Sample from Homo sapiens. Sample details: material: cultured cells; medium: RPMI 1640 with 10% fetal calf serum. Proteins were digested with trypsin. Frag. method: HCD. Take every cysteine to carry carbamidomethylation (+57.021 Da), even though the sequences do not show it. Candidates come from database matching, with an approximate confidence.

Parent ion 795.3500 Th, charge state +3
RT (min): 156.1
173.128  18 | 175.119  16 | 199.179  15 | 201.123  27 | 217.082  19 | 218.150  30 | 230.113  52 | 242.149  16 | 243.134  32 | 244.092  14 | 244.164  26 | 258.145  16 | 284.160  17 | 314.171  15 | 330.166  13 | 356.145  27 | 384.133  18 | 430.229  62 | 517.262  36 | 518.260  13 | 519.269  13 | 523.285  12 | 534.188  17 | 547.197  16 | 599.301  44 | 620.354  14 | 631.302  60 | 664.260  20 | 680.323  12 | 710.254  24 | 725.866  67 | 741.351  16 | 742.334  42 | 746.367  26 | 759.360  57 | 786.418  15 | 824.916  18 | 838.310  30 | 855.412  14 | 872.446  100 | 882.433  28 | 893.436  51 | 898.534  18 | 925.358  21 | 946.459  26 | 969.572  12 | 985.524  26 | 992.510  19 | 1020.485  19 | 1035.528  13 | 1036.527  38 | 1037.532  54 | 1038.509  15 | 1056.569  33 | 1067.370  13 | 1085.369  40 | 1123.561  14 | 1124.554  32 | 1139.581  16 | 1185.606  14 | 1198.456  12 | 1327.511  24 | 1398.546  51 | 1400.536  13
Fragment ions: 218.150 y2, 430.229 y4, 517.262 y5, 631.302 y6, 759.360 y7, 872.446 y8, 985.524 y9, 1056.569 y10, 1185.606 y11, 384.133 b3, 547.197 b4, 710.254 b5, 838.310 b6, 925.358 b7, 1085.369 b8, 1198.456 b9, 1327.511 b10, 664.260 b10^2+, 1398.546 b11, 201.123 y2-17, 741.351 y7-18, 742.334 y7-17, 855.412 y8-17, 1067.370 b8-18, 534.188 b8-18^2+, 356.145 a3, 242.149 internal-LQ, 243.134 internal-LE, 314.171 internal-LEA
Top hit: DMHYYQSCLEAILQNSPDAK with an M+1 precursor (strong)
Molecular formula: C102H155N27O35S2; Explained intensity: 53%; Precursor neutral mass: 2383.028 Da (M+1 peak); Residues whose order the peaks leave open: D1-H3, P17-D18, A19-K20